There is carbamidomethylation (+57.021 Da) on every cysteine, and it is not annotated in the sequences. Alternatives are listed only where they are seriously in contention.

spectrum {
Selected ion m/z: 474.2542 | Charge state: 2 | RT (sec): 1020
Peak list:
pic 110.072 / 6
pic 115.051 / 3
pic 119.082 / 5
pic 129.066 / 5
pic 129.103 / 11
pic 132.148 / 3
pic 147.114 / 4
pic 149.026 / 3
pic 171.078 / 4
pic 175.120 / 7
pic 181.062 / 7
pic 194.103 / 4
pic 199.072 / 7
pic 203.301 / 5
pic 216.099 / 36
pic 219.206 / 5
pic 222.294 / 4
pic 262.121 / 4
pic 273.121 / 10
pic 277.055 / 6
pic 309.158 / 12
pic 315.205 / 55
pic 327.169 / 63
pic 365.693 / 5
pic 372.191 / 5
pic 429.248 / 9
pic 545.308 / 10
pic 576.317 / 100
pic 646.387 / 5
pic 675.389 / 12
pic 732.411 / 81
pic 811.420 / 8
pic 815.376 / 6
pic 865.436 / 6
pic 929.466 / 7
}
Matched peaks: y1 = 147.114, y3 = 315.205, y4 = 429.248, y5 = 576.317, y6 = 675.389, y7 = 732.411, b2 = 216.099, b3 = 273.121, b4 = 372.191, y1-H2O = 129.103, b2-NH3 = 199.072, internal-FN = 262.121
Suggested sequence: TNGVFNPAK (secure)
Mods: none; Monoisotopic mass: 946.4872 Da; Precursor error: +7.0 ppm; Matched intensity: 64%; Cleavages seen: 6 of 8; From protein: E3 ubiquitin-protein ligase RNF113A (RNF113A, O15541); Location: 303-311; Taxon: Homo sapiens; Measured neutral mass: 946.494 Da; Order not fixed by the main ion series: T1-N2, P7-A8

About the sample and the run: The sample material stems from Homo sapiens. MS2 fragmentation method: HCD.